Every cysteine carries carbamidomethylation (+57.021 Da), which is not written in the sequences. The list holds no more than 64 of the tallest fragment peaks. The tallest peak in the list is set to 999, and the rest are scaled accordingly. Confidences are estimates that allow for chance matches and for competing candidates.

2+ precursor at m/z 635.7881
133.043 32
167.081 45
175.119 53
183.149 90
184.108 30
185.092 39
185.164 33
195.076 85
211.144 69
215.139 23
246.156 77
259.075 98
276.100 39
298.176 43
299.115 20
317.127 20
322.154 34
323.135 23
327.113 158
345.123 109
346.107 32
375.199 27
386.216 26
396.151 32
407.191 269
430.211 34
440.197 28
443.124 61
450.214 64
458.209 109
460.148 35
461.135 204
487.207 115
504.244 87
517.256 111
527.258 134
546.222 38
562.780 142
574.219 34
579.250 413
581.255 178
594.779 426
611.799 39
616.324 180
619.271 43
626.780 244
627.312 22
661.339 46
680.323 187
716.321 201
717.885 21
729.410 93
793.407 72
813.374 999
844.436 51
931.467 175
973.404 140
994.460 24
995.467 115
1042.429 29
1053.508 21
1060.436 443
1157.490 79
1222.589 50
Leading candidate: LPSCPPDEEAR (confidence 99%)
Calculated monoisotopic mass: 1269.5660 Da | Error: -3.4 ppm | Matched intensity: 57% | Backbone bonds with an ion: 10 of 10 | Source protein: Alanine--tRNA ligase (TGME49_219540, S8EMZ1) | Location: 406-416 | Protein's organism: Toxoplasma gondii | Precursor neutral mass: 1269.562 Da
Assignments: 813.374 y7; 1060.436 y9; 579.250 y10++; 407.191 y7++; 626.780 precursor-H2O++; 716.321 y6; 327.113 internal-PSC-H2O; 973.404 y8; 487.207 y8++; 345.123 internal-PSC; 458.209 b4; 183.149 a2; 504.244 y4; 1157.490 y10; 246.156 y2; 211.144 b2; 175.119 y1; 167.081 internal-PS-H2O; 298.176 b3; 619.271 y5; 185.092 internal-PS; 430.211 a4; 133.043 Imm-C(cam); 1042.429 y9-H2O; 440.197 b4-H2O; 375.199 y3

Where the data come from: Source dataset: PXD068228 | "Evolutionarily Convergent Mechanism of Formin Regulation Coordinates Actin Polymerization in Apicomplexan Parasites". The analysed material came from Toxoplasma gondii ME49. Sample details: strain: ME49; extract: in-gel tryptic digest. The enzyme used for digestion was trypsin. The instrument in this experiment was Orbitrap Eclipse.